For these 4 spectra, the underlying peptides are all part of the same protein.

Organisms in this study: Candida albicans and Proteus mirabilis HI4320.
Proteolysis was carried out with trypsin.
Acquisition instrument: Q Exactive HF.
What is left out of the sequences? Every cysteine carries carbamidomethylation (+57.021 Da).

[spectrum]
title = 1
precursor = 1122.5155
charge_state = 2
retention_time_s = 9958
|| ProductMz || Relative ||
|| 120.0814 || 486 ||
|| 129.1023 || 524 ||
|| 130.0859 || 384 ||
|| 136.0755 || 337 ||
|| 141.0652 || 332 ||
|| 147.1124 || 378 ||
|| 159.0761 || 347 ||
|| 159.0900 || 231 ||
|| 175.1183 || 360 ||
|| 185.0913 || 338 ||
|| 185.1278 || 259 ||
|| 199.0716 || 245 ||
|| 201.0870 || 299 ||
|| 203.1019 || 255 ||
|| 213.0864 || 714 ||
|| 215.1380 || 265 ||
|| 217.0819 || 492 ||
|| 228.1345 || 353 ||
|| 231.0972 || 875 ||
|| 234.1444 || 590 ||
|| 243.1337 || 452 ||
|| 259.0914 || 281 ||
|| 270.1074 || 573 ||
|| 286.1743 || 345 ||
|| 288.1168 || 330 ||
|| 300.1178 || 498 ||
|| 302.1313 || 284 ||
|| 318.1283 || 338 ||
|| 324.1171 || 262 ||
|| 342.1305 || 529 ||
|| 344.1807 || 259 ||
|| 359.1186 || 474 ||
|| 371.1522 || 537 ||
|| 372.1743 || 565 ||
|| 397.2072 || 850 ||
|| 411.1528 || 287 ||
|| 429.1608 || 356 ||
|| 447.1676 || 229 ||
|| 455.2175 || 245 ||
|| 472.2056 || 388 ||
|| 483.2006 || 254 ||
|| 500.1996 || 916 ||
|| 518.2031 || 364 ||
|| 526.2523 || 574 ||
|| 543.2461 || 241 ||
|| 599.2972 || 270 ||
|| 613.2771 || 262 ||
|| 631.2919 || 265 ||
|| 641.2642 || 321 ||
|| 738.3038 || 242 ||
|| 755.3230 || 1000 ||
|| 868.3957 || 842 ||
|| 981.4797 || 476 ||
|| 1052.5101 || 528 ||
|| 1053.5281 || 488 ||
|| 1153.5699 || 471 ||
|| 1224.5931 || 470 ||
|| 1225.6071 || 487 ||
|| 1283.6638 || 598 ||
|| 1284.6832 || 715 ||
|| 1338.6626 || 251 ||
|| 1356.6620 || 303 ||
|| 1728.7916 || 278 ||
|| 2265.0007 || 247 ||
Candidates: {"ASETELEEMATALLNDEYSK": "99%"}
Identified fragments:
147.1124 → y1+
234.1444 → y2+
397.2072 → y3+
526.2523 → y4+
755.3230 → y6+
868.3957 → y7+
981.4797 → y8+
1052.5101 → y9+
1153.5699 → y10+
1224.5931 → y11+
159.0761 → b2+
288.1168 → b3+
518.2031 → b5+
631.2919 → b6+
129.1023 → y1-H2O+
130.0859 → y1-NH3+
738.3038 → y6-NH3+
141.0652 → b2-H2O+
270.1074 → b3-H2O+
371.1522 → b4-H2O+
500.1996 → b5-H2O+
613.2771 → b6-H2O+
185.1278 → internal-AL
199.0716 → internal-SE-H2O
203.1019 → internal-ET-CO
213.0864 → internal-ET-H2O
215.1380 → internal-EL-CO
217.0819 → internal-SE
228.1345 → internal-LN
231.0972 → internal-ET
243.1337 → internal-EL
259.0914 → internal-EE
286.1743 → internal-TAL
300.1178 → internal-SET-H2O
318.1283 → internal-SET
344.1807 → internal-TEL
359.1186 → internal-NDE
372.1743 → internal-ELE
447.1676 → internal-SETE
472.2056 → internal-LNDE
136.0755 → Y immonium
1225.6071 → y11+ M+1

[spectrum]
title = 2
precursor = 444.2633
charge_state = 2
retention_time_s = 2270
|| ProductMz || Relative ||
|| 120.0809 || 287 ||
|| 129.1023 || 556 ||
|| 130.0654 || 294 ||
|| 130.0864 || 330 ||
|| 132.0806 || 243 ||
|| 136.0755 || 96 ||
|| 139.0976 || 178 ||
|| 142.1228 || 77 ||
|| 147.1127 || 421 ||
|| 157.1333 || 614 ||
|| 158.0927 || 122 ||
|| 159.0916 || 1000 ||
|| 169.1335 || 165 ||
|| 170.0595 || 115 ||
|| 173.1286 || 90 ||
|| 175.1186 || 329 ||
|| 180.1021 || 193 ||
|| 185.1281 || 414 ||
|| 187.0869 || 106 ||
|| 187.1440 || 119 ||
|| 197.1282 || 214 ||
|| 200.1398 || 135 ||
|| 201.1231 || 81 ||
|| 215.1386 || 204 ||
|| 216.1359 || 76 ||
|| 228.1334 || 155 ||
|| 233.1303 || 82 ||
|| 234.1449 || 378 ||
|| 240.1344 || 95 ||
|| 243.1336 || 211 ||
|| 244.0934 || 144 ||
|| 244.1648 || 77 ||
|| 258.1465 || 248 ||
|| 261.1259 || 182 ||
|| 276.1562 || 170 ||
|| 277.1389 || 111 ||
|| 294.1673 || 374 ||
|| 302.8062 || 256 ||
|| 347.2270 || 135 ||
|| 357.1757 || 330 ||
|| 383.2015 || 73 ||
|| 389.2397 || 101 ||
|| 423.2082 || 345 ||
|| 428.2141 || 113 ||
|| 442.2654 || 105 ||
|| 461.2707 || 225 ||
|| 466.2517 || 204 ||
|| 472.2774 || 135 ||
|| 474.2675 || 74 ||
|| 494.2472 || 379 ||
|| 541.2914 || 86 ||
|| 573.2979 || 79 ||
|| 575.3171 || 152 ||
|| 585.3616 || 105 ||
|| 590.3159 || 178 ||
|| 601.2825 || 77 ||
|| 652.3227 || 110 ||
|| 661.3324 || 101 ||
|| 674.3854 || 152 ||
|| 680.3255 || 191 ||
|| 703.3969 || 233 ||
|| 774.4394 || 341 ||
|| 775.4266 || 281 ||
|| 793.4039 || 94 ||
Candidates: {"IALENLSK": "99%"}
Identified fragments:
147.1127 → y1+
234.1449 → y2+
347.2270 → y3+
461.2707 → y4+
590.3159 → y5+
703.3969 → y6+
774.4394 → y7+
185.1281 → b2+
541.2914 → b5+
129.1023 → y1-H2O+
130.0864 → y1-NH3+
216.1359 → y2-H2O+
157.1333 → a2+
357.1757 → internal-LEN
428.2141 → internal-ALEN
Probable co-eluting peptide: RHEAWLM(ox)LEK [z=3] - y2+ 276.1562, b2+ 294.1673, y3+ 389.2397, b3+ 423.2082, b4+ 494.2472, b5+ 680.3255, b6+ 793.4039

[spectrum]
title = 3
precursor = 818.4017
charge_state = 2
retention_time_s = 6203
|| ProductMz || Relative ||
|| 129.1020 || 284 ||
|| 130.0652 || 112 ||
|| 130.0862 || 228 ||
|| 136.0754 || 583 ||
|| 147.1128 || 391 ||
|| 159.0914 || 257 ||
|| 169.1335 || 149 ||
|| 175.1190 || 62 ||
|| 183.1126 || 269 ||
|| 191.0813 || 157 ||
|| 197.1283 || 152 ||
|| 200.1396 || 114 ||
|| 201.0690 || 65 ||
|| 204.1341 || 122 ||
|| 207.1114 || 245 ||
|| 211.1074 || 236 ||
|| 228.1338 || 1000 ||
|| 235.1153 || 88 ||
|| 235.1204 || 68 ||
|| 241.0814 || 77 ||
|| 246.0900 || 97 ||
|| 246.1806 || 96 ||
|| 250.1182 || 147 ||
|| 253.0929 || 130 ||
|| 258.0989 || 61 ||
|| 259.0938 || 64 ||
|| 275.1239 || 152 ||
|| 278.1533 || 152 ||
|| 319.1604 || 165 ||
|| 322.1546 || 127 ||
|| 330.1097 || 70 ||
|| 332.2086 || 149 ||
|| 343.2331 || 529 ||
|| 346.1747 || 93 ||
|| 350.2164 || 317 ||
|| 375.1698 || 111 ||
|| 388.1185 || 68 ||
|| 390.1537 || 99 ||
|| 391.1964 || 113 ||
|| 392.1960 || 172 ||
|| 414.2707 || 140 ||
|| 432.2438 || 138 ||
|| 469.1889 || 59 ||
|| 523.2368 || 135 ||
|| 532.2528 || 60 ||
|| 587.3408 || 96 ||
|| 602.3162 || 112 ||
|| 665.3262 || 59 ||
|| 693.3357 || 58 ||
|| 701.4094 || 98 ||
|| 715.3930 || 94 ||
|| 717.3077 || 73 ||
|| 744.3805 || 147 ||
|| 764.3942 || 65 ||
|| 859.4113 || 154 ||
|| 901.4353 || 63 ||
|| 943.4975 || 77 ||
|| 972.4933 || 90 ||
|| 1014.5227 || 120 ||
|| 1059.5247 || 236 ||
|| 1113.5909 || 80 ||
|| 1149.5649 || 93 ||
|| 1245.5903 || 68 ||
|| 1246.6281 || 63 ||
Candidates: {"LNYWSLDSENAPVK": "99%"}
Identified fragments:
147.1128 → y1+
246.1806 → y2+
343.2331 → y3+
414.2707 → y4+
744.3805 → y7+
859.4113 → y8+
972.4933 → y9+
1059.5247 → y10+
228.1338 → b2+
391.1964 → b3+
129.1020 → y1-H2O+
130.0862 → y1-NH3+
211.1074 → b2-NH3+
200.1396 → a2+
169.1335 → internal-PV-CO
197.1283 → internal-PV
136.0754 → Y immonium
159.0914 → W immonium
Probable co-eluting peptide: LVHHDIIDAVMNMK [z=2] - y2+ 278.1533, b3+ 350.2164, y3+ 392.1960, y4+ 523.2368, y6+ 693.3357, b8+ 943.4975, y10+ 1149.5649

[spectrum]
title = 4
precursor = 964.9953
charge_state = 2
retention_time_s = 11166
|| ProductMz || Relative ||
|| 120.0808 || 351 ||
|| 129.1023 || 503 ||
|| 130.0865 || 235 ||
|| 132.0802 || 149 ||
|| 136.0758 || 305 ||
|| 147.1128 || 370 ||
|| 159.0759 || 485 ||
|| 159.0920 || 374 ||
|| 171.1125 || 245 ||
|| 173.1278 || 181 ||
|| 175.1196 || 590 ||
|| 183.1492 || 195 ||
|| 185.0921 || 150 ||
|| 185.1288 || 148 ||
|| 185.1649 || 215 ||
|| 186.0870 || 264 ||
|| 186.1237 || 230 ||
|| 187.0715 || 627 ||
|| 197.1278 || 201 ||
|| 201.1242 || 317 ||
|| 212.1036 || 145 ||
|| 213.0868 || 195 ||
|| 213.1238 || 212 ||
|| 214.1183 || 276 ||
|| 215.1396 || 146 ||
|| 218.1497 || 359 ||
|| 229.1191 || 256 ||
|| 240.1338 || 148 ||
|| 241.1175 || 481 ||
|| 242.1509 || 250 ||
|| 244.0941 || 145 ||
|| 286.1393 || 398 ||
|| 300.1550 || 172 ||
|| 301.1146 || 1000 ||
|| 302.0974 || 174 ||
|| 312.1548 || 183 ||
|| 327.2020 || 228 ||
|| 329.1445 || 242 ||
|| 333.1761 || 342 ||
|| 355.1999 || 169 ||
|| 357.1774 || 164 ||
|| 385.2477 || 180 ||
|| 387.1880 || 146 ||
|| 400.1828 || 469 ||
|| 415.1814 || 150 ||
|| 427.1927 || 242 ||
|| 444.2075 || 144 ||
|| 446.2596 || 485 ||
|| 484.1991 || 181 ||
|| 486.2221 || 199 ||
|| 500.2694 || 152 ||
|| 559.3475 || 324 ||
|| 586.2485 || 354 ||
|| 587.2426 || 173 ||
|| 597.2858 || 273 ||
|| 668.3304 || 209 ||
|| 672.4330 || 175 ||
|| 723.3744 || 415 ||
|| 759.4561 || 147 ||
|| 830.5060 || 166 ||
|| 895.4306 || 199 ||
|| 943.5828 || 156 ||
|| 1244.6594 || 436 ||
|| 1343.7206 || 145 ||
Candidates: {"DANVDAVADDLASLILDAK": "99%"}
Identified fragments:
147.1128 → y1+
218.1497 → y2+
333.1761 → y3+
446.2596 → y4+
559.3475 → y5+
672.4330 → y6+
759.4561 → y7+
830.5060 → y8+
943.5828 → y9+
1244.6594 → y12+
1343.7206 → y13+
187.0715 → b2+
301.1146 → b3+
400.1828 → b4+
586.2485 → b6+
129.1023 → y1-H2O+
130.0865 → y1-NH3+
201.1242 → y2-NH3+
159.0759 → a2+
242.1509 → internal-AVA
286.1393 → internal-VDA
300.1550 → internal-DLA
302.0974 → internal-ADD
329.1445 → internal-NVD
357.1774 → internal-DAVA
385.2477 → internal-LASL
387.1880 → internal-DLAS
415.1814 → internal-ADDL

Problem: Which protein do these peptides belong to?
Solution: Protein FdhE homolog (fdhE, B4F0S1, Proteus mirabilis).

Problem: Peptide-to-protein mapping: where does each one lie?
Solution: IALENLSK (123-130), ASETELEEMATALLNDEYSK (131-150), LNYWSLDSENAPVK (237-250), DANVDAVADDLASLILDAK (269-287).

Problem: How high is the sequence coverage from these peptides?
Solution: The covered part amounts to 61 of 306 residues (20%).